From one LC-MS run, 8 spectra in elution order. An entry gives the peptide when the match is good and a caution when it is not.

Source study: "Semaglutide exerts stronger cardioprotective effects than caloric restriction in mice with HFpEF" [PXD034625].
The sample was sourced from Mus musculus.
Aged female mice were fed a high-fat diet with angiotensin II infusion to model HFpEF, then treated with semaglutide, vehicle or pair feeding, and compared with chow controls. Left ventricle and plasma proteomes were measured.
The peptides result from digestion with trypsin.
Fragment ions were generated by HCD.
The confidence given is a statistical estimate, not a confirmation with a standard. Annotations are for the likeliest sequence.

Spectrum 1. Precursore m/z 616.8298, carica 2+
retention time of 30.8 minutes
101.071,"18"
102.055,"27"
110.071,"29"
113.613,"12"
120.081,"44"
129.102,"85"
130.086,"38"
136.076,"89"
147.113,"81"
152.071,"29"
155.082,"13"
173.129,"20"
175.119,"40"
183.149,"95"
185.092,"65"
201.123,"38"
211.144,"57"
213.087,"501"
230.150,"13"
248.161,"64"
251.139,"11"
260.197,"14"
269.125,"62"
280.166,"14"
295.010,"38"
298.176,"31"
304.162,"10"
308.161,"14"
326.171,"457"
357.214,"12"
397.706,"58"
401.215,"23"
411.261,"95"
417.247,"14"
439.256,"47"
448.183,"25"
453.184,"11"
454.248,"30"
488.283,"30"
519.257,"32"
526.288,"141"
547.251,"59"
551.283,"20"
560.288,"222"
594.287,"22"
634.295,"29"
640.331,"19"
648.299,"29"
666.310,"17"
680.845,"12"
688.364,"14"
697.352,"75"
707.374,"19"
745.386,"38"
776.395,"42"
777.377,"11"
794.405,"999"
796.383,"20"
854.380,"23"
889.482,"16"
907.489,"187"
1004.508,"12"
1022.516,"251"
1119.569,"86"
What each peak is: none
Rank 1: none found

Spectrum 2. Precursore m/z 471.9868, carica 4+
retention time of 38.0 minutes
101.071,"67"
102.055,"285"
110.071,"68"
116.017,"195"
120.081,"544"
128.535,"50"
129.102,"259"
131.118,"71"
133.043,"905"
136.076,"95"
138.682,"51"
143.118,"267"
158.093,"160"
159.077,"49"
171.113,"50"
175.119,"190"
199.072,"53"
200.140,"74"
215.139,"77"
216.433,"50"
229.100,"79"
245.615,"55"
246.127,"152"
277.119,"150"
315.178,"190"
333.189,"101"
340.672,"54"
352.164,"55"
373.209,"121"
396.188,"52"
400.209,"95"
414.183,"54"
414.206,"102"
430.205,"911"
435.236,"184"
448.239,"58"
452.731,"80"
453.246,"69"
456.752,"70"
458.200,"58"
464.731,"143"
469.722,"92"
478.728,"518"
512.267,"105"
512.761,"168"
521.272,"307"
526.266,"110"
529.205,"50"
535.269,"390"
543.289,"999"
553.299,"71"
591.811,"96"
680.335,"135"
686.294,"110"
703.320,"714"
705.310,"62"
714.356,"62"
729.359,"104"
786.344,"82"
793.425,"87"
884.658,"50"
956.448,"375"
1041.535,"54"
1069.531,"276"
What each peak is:
mz,ion
175.119,y1 +R
333.189,y3 +GT
430.205,y4 +D[Dehydrated]
543.289,y5 +L
703.320,y6 +C[Carbamidomethyl]
352.164,y6++
171.113,b2 +GL
680.335,b6
340.672,b6++
414.206,b7++ +F
956.448,b8 +E
478.728,b8++
1069.531,b9 +L
535.269,b9++
591.811,b10++ +L
158.093,y1-NH3
315.178,y3-H2O
526.266,y5-NH3
686.294,y6-NH3
469.722,b8-H2O++
143.118,a2
1041.535,a9
159.077,internal GT
277.119,internal FE
529.205,internal HEDF
102.055,Imm-E
110.071,Imm-H
120.081,Imm-F
133.043,Imm-C(cam)
Rank 1: GLKHEDFELLC[Carbamidomethyl]LD[Dehydrated]GTR
Reliability: 0.75
Competing matches: GLKHEDFELLC[Carbamidomethyl]LDGT[Dehydrated]R, 0.15
Positional isomers that this scan does not fully resolve.
Protein's organism: Mus musculus

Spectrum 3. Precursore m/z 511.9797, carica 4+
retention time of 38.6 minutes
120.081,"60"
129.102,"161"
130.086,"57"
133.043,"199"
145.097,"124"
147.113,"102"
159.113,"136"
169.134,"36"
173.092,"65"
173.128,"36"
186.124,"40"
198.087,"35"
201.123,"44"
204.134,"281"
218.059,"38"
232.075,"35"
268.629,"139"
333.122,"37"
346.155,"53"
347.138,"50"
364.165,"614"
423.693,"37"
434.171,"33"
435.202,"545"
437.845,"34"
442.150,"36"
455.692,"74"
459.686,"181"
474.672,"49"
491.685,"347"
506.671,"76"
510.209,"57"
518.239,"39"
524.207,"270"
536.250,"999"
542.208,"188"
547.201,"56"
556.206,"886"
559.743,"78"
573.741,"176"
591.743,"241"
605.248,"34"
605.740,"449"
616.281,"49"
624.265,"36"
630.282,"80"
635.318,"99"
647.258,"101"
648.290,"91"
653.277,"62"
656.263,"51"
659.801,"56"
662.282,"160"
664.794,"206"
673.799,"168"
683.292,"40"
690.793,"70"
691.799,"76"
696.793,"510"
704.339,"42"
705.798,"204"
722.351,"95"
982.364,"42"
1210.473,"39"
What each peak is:
mz,ion
147.113,y1 +K
204.134,y2 +G
364.165,y3 +C[Carbamidomethyl]
435.202,y4 +A
536.250,y5 +T
268.629,y5++
635.318,y6 +V
722.351,y7 +S
616.281,b6
982.364,b9 +VND[Cation:Ca]
1210.473,b11 +EV
129.102,y1-H2O
130.086,y1-NH3
186.124,y2-H2O
346.155,y3-H2O
347.138,y3-NH3
518.239,y5-H2O
704.339,y7-H2O
169.134,a2
333.122,internal NAM[Oxidation]
133.043,Imm-C(cam)
Rank 1: VPNAM[Oxidation]SVNDEVLSVTAC[Carbamidomethyl]GK, carrying a calcium ion in place of two protons (+37.947 Da) at an undetermined site
Reliability: 0.80
Competing matches: VP[Oxidation]NAMSVNDEVLSVTAC[Carbamidomethyl]GK + a calcium ion in place of two protons (+37.947 Da) (site open), 0.10
Positional isomers that this scan does not fully resolve.
Protein's organism: Mus musculus

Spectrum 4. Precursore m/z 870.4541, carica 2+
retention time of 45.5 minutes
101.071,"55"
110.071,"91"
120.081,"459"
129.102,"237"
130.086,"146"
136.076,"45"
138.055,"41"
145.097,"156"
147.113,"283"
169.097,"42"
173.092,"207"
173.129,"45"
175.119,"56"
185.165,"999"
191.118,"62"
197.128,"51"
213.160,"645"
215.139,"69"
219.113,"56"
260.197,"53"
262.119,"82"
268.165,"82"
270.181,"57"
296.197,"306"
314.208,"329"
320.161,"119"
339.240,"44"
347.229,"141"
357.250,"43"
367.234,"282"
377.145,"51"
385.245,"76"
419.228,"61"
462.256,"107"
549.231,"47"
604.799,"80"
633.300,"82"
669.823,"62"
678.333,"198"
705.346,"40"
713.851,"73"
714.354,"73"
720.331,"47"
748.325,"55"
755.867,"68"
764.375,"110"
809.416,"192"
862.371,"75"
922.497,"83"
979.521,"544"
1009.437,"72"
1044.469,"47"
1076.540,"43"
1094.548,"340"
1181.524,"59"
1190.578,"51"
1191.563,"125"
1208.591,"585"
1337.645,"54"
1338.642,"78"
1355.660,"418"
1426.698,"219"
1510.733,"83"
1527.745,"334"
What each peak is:
mz,ion
147.113,y1 +K
260.197,y2 +L
347.229,y3 +S
462.256,y4 +D
809.416,y7 +N[Ammonia-loss]HL
922.497,y8 +L
979.521,y9 +G
1094.548,y10 +D
1208.591,y11 +N
604.799,y11++
1355.660,y12 +F
678.333,y12++
1426.698,y13 +A
713.851,y13++
1527.745,y14 +T
764.375,y14++
213.160,b2 +VI
314.208,b3 +T
385.245,b4 +A
129.102,y1-H2O
130.086,y1-NH3
1076.540,y10-H2O
1190.578,y11-H2O
1191.563,y11-NH3
1337.645,y12-H2O
1338.642,y12-NH3
669.823,y12-NH3++
755.867,y14-NH3++
296.197,b3-H2O
367.234,b4-H2O
185.165,a2
357.250,a4
145.097,internal TA-CO
173.092,internal TA
191.118,internal AF-CO
197.128,internal IT-H2O
215.139,internal IT
219.113,internal AF
262.119,internal FN
320.161,internal TAF
377.145,internal FND
110.071,Imm-H
120.081,Imm-F
714.354,y13++ isotope
Rank 1: VITAFNDGLN[Ammonia-loss]HLDSLK
Reliability: 0.70
Competing matches: other, 0.30

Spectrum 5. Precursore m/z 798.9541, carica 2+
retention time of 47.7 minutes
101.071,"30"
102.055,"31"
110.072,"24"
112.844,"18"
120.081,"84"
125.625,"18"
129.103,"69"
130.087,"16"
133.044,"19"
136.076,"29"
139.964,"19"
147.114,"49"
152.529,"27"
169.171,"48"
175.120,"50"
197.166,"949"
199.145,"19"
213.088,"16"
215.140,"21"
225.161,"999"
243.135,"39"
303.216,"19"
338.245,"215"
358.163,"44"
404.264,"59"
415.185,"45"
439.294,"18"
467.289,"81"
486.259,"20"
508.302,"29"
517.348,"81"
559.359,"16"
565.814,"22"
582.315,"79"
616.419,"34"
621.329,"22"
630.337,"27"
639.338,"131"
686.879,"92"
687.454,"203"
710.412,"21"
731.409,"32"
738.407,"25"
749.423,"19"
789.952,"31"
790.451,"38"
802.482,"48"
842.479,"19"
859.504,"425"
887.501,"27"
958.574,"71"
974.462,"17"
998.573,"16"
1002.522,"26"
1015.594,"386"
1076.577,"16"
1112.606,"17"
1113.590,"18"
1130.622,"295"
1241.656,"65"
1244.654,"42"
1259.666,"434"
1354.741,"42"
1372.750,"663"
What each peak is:
mz,ion
147.114,y1 +K
303.216,y2 +R
404.264,y3 +T
517.348,y4 +L
616.419,y5 +V
687.454,y6 +A
802.482,y7 +D
859.504,y8 +G
958.574,y9 +V
1015.594,y10 +G
508.302,y10++
1130.622,y11 +D
565.814,y11++
1259.666,y12 +E
630.337,y12++
1372.750,y13 +I
686.879,y13++
225.161,b2 +[Delta:H(2)C(2)]-VV
338.245,b3 +I
467.289,b4 +E
582.315,b5 +D
639.338,b6 +G
738.407,b7 +V
129.103,y1-H2O
130.087,y1-NH3
842.479,y8-NH3
998.573,y10-NH3
1112.606,y11-H2O
1113.590,y11-NH3
1241.656,y12-H2O
1354.741,y13-H2O
621.329,b6-H2O
197.166,a2
439.294,a4
710.412,a7
789.952,precursor-H2O++
215.140,internal LT
243.135,internal IE
358.163,internal IED
415.185,internal IEDG
102.055,Imm-E
790.451,precursor-H2O++ isotope
Rank 1: [Delta:H(2)C(2)]-VVIEDGVGDAVLTRK
Reliability: 0.70
Competing matches: other, 0.30

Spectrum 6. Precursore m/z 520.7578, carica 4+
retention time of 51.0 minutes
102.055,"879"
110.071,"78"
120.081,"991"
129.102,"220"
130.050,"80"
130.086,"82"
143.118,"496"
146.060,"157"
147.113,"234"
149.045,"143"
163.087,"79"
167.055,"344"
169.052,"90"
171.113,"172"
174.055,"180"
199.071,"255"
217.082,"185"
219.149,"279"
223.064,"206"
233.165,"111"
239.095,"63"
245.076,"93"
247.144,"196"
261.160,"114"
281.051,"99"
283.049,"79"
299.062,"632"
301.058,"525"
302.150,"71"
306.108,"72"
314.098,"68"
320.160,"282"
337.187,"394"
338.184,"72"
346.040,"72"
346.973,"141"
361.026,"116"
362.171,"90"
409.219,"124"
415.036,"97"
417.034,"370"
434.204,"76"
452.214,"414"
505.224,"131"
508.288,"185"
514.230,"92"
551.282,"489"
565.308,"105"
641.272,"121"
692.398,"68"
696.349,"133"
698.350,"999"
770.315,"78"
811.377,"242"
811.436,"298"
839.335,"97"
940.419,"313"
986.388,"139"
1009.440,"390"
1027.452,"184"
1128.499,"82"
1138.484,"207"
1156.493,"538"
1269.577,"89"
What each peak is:
mz,ion
147.113,y1 +K
337.187,y2 +W[Trp->Kynurenin]
452.214,y3 +D
551.282,y4 +V
698.350,y5 +F
811.436,y6 +I
171.113,b2 +AV
409.219,b4 +TH
508.288,b5 +V
565.308,b6 +G
696.349,b7 +M
811.377,b8 +D
940.419,b9 +E
1027.452,b10 +S
514.230,b10++
1156.493,b11 +E
1269.577,b12 +I
129.102,y1-H2O
130.086,y1-NH3
320.160,y2-NH3
434.204,y3-H2O
1009.440,b10-H2O
505.224,b10-H2O++
1138.484,b11-H2O
143.118,a2
1128.499,a11
199.071,internal ES-H2O
217.082,internal ES
219.149,internal FV-CO
233.165,internal IF-CO
245.076,internal DE
247.144,internal FV
261.160,internal IF
306.108,internal DW[Trp->Kynurenin]
338.184,internal VTH
362.171,internal FVD
102.055,Imm-E
110.071,Imm-H
120.081,Imm-F
Rank 1: AVTHVGMDESEIIFVDW[Trp->Kynurenin]K
Reliability: 0.90
Competing matches: -
Mods: oxidation to kynurenine on W17; Formula: C93H142N22O30S; Precursor mass error: +1.8 ppm; Cleavages seen: 15 of 17; Stretches of unproven order: A1-V2, T3-H4

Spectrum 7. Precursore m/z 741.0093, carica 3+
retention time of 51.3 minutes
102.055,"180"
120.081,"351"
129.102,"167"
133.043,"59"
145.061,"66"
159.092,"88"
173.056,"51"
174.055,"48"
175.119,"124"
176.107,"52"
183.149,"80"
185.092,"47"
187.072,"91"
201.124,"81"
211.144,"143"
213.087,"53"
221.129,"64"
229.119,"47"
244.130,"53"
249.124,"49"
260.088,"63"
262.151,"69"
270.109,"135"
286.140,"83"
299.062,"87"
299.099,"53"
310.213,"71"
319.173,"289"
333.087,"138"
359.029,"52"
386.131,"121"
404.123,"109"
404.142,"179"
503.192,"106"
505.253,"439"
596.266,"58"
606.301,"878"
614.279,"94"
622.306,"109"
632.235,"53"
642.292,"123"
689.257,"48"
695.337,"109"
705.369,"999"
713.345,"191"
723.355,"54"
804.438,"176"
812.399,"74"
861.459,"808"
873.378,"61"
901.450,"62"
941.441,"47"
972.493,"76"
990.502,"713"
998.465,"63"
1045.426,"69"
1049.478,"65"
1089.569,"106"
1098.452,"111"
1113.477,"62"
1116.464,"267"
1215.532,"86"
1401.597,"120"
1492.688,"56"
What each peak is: none
Rank 1: no reliable match

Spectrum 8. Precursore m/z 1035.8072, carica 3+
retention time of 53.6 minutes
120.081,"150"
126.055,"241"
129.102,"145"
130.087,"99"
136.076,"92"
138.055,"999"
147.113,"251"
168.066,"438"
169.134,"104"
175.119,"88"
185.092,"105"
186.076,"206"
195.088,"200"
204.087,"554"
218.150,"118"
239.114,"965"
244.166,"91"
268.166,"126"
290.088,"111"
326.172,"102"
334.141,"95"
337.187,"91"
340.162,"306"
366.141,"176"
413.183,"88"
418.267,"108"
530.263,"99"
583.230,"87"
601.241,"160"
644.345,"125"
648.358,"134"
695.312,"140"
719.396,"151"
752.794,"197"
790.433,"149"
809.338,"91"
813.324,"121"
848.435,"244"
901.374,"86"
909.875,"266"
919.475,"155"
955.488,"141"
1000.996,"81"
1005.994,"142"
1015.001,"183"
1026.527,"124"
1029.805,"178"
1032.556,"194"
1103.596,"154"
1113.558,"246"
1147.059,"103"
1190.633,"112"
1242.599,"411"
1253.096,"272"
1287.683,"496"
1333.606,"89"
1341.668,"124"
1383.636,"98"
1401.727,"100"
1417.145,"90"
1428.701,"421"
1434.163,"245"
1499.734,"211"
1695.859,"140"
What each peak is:
mz,ion
147.113,y1 +K
218.150,y2 +A
418.267,y4 +SL
648.358,y6 +TE
719.396,y7 +A
790.433,y8 +A
919.475,y9 +E
1032.556,y10 +L
1103.596,y11 +A
1190.633,y12 +S
1287.683,y13 +P
644.345,y13++
1401.727,y14 +N
1147.059,y22++
1253.096,y24++ +PD
1383.636,y26++ +TC[Carbamidomethyl]
1434.163,y27++ +T
239.114,b2 +TH
340.162,b3 +T
601.241,b5 +TC[Carbamidomethyl]
813.324,b7 +PD
752.794,b13++
809.338,b14++ +L
909.875,b16++ +SN
129.102,y1-H2O
130.087,y1-NH3
583.230,b5-H2O
1029.805,precursor-H2O+++
185.092,internal PS
Rank 1: THTTC[Carbamidomethyl]PDC[Carbamidomethyl]PSPIDLSNPSALEAATESLAK + a sodium ion in place of a proton (+21.982 Da) (site open)
Reliability: 0.90
Competing matches: -
Protein's organism: Mus musculus